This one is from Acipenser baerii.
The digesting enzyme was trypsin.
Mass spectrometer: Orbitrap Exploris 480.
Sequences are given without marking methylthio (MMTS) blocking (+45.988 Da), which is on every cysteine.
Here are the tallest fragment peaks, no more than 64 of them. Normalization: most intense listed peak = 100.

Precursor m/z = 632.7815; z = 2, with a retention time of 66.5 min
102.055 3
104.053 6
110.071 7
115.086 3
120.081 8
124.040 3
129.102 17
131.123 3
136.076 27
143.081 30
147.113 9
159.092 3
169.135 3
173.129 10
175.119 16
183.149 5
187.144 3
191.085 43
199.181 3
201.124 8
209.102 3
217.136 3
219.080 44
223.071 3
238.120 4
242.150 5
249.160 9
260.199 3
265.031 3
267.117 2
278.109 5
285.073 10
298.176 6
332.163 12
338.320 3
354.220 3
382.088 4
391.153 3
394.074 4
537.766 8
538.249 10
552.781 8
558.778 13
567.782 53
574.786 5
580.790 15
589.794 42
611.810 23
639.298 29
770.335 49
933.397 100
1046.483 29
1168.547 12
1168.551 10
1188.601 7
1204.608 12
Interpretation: SMIYMTCTLR
Match confidence: confident, 99%
Mods: only the fixed ones
Monoisotopic mass: 1263.5484 Da
Share of listed intensity explained: 48%
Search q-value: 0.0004
Observed mass: 1263.548 Da
Annotated peaks: y1 +R = 175.119; y4 +CTL = 538.249; y5 +T = 639.298; y6 +M = 770.335; y7 +Y = 933.397; y8 +I = 1046.483; b2 +SM = 219.080; b3 +I = 332.163; a2 = 191.085; immonium M = 104.053; immonium Y = 136.076